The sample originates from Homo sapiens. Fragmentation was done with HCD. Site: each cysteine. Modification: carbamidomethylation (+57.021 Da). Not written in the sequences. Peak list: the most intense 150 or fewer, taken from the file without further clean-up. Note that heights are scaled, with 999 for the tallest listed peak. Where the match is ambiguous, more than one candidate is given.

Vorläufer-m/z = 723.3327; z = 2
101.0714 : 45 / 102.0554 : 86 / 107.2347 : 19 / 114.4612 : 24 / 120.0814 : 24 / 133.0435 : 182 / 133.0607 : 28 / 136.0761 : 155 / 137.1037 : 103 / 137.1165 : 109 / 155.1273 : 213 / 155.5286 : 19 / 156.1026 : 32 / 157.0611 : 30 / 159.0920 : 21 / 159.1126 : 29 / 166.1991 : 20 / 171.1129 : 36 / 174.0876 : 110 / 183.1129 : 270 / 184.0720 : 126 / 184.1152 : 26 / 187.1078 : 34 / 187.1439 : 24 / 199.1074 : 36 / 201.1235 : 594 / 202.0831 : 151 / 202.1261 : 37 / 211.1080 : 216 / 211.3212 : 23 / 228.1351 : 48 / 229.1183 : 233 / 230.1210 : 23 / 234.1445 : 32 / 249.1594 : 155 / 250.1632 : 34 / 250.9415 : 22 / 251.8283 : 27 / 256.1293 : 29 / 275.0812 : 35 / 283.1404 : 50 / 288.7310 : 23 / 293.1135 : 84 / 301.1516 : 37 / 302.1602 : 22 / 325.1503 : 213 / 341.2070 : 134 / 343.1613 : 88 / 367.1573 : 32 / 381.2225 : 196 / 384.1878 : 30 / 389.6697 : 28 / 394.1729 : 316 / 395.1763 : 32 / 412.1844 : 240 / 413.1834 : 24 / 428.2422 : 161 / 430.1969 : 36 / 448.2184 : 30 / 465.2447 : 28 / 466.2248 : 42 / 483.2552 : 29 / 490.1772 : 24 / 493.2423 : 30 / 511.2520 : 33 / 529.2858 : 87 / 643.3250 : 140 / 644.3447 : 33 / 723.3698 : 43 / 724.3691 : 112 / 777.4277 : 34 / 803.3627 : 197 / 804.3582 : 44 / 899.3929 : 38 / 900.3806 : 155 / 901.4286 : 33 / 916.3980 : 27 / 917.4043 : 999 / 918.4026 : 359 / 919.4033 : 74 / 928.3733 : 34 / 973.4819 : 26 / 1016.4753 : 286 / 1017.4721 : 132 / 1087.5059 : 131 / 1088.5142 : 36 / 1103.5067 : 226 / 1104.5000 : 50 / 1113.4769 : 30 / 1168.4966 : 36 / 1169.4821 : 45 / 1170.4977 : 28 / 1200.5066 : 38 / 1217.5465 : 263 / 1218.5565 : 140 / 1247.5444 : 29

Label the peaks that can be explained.
y6 643.3250 | y7 +C 803.3627 | y8 +N 917.4043 | y9 +V 1016.4753 | y10 +S 1103.5067 | y11 +N 1217.5465 | b2 +DL 229.1183 | b3 +N 343.1613 | b4 +S 430.1969 | y8-H2O 899.3929 | y8-NH3 900.3806 | b2-H2O 211.1080 | b3-H2O 325.1503 | b4-H2O 412.1844 | b5-H2O 511.2520 | a2 201.1235 | internal-SV-CO 159.1126 | internal-LG 171.1129 | internal-NS-CO 174.0876 | internal-NS-H2O 184.0720 | internal-SV 187.1078 | internal-NS 202.0831 | internal-LN 228.1351 | internal-NC 275.0812 | internal-NSV-H2O 283.1404 | internal-NSV 301.1516 | immonium E 102.0554 | immonium C(cam) 133.0435 | a2 13C 202.1261 | b2 13C 230.1210 | y8 13C 918.4026 | y8 13C2 919.4033 | y9 13C 1017.4721 | y11 13C 1218.5565

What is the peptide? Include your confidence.
DLNSVNCDELGPL (confidence 0.98)